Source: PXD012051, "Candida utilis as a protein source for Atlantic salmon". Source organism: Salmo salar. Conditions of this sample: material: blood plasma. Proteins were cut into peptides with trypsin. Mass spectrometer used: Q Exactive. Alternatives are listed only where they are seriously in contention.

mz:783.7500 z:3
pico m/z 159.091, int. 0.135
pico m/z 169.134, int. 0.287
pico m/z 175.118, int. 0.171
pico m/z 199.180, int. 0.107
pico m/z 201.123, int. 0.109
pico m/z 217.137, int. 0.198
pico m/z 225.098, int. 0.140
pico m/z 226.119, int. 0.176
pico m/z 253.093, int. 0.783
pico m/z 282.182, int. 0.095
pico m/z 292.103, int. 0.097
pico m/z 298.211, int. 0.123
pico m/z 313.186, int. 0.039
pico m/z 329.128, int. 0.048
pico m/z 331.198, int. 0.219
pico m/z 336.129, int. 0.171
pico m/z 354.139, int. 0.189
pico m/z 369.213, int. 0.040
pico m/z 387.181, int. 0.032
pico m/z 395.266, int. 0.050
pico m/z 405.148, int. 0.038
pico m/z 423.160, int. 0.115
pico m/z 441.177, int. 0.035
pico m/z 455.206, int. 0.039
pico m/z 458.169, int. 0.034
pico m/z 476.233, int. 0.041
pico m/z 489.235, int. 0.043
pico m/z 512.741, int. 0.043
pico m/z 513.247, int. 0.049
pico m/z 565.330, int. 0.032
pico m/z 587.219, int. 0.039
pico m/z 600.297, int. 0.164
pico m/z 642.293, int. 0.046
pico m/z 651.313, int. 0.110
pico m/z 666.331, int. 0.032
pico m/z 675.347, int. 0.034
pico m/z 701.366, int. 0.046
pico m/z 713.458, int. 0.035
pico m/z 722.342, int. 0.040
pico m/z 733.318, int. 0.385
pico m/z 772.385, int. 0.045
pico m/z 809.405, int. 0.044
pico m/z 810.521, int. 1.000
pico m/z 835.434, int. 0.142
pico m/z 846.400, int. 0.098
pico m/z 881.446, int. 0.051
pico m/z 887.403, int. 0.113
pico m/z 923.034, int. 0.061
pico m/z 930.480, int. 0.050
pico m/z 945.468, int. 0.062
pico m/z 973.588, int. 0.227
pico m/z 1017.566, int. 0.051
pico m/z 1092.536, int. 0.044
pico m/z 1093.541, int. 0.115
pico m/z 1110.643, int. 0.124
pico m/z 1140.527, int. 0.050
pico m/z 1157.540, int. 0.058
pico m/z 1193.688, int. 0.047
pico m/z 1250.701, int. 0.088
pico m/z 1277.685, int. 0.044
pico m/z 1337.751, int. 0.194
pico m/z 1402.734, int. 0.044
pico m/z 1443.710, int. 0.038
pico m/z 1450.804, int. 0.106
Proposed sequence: DHTSPLALISGM[+15.9949]HYPLAQLIR
Certainty: firm, 99%
PTMs: oxidation on M12 | Monoisotopic mass: 2348.2311 Da | Cleavages seen: 12 of 20 | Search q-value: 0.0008
Fragment annotation: 175.118 -> y1+, 201.123 -> int(IS), 225.098 -> a2+, 253.093 -> b2+, 282.182 -> int(PLA), 298.211 -> int(LAL), 313.186 -> int(LAQ), 336.129 -> b3-H2O+, 354.139 -> b3+, 369.213 -> int(SPLA), 395.266 -> int(PLAL), 423.160 -> b4-H2O+, 441.177 -> b4+, 651.313 -> b6+, 701.366 -> y12++, 713.458 -> y6+, 722.342 -> b7+, 810.521 -> y7+, 835.434 -> b8+, 973.588 -> y8+, 1110.643 -> y9+, 1193.688 -> y10-CH4SO+, 1250.701 -> y11-CH4SO+